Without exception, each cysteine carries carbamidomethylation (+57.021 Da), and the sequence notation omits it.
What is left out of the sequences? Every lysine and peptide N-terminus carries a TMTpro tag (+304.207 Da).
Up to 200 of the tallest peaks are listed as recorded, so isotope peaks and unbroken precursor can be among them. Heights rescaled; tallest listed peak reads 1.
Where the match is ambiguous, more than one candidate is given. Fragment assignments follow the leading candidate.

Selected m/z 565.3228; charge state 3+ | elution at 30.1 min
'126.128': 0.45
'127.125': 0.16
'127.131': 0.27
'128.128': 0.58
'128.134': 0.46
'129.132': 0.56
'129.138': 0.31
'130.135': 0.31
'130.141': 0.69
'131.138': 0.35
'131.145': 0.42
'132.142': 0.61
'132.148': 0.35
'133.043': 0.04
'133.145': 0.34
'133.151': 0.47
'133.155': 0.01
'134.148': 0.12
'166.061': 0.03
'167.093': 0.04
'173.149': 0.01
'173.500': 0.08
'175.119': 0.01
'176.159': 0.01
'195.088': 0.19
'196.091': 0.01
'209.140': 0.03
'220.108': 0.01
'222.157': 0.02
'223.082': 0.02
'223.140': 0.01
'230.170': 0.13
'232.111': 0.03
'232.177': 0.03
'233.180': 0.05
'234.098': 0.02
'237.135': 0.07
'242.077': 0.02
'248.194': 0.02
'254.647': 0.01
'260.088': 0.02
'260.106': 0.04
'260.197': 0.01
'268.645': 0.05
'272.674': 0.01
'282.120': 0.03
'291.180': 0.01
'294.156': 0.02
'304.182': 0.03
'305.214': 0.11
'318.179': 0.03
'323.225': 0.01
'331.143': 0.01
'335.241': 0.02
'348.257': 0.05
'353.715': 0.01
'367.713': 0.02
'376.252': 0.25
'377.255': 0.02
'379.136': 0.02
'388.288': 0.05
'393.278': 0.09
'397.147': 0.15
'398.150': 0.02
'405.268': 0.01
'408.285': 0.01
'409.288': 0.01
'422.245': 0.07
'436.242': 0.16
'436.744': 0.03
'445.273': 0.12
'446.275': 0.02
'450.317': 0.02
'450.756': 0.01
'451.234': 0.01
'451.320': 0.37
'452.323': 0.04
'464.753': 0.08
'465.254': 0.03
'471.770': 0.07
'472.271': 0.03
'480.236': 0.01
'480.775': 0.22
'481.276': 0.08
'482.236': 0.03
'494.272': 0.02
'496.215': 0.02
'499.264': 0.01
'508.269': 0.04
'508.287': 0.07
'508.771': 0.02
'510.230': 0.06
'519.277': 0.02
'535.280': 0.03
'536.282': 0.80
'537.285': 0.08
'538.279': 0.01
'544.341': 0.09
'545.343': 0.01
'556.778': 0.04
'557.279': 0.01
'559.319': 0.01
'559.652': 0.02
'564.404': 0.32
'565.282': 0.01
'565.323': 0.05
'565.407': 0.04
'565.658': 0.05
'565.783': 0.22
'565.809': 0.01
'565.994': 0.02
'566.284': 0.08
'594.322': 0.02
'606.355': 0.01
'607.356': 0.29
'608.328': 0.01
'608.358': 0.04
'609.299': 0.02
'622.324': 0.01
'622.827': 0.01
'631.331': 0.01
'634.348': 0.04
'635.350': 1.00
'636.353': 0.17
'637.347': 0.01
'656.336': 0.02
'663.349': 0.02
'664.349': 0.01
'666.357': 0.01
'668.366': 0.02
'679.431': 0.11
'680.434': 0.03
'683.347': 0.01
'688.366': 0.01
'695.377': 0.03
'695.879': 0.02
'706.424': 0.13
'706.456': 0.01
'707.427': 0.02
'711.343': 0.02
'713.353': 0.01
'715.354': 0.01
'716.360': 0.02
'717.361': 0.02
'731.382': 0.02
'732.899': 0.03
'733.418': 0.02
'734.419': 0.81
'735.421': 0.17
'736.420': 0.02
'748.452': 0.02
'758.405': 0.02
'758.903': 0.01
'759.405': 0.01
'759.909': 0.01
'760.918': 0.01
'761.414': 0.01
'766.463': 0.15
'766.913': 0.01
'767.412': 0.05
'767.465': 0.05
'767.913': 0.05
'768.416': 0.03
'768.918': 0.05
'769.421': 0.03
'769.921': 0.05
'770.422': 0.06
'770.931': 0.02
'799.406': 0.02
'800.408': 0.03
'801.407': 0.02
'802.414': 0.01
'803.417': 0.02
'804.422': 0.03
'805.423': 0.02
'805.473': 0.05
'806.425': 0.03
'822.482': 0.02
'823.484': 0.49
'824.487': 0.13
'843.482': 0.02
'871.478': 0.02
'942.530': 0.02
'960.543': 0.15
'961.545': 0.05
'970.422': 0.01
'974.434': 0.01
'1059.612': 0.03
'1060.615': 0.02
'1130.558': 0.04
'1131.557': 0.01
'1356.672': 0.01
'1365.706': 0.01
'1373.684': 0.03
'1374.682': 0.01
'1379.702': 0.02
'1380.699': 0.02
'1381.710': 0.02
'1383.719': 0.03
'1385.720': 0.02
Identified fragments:
b(3): 635.350
b(4): 734.419
b(2): 536.282
reporter ion: 130.141
reporter ion: 132.142
reporter ion: 128.128
reporter ion: 129.132
y(5): 823.484
reporter ion: 133.151
reporter ion: 128.134
reporter ion: 126.128
reporter ion: 131.145
y(1): 451.320
reporter ion: 132.148
reporter ion: 131.138
reporter ion: 133.145
reporter ion: 129.138
reporter ion: 130.135
a(3): 607.356
reporter ion: 127.131
b(1): 376.252
y(6)²⁺: 480.775
HG internal: 195.088
b(3) iso1: 636.353
b(4) iso1: 735.421
b(5)²⁺: 436.242
reporter ion: 127.125
y(4): 766.463
HGSD internal: 397.147
y(6): 960.543
a(4): 706.424
y(5) iso1: 824.487
reporter ion: 134.148
y(3): 679.431
intact tag: 305.214
b(6)²⁺: 464.753
b(2) iso1: 537.285
y(6)²⁺ iso1: 481.276
a(2): 508.287
y(6)-H2O²⁺: 471.770
VH internal: 237.135
y(4) iso1: 767.465
y(6) iso1: 961.545
parent³⁺: 565.323
parent³⁺ iso1: 565.658
y(5)-H2O: 805.473
a(1): 348.257
y(1) iso1: 452.323
a(3) iso1: 608.358
b(8): 1130.558
imm(C(cam)): 133.043
CV internal: 260.106
b(8)-H2O²⁺: 556.778
b(7)²⁺: 508.269
HG-CO internal: 167.093
VH-CO internal: 209.140
HGS internal: 282.120
y(7): 1059.612
y(6)-H2O²⁺ iso1: 472.271
CV-CO internal: 232.111
b(5)²⁺ iso1: 436.744
y(3) iso1: 680.434
b(6)²⁺ iso1: 465.254
b(1) iso1: 377.255
parent-NH3³⁺: 559.652
y(4)-H2O: 748.452
GSD-H2O internal: 242.077
GSD internal: 260.088
y(7) iso1: 1060.615
y(6)-H2O: 942.530
parent³⁺ iso2: 565.994
a(4) iso1: 707.427
a(5): 843.482
HGSD internal iso1: 398.150
VHG internal: 294.156
b(7)²⁺ iso1: 508.771
b(4) iso2: 736.420
b(5): 871.478
b(7)-H2O²⁺: 499.264
b(8)-H2O²⁺ iso1: 557.279
parent-H2O³⁺: 559.319
HG internal iso1: 196.091
b(9)²⁺ iso1: 622.827
reporter ion: 133.155
b(8) iso1: 1131.557
b(9)²⁺: 622.324
Shortlist: {"ACVVHGSDLK": "almost certain, 99%"}
PTMs: only the fixed ones | Molecular formula: C61[13C]14H126N16[15N]4O21S | Error: -0.7 ppm | Matched intensity: 81% | Backbone bonds with an ion: 9 of 9 | Observed mass: 1692.947 Da | Residues whose order the peaks leave open: none

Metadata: The sample is from Rattus norvegicus. Sample details: material: whole brain. Protease for the digest: trypsin. Instrument and fragmentation method: Orbitrap Fusion, HCD.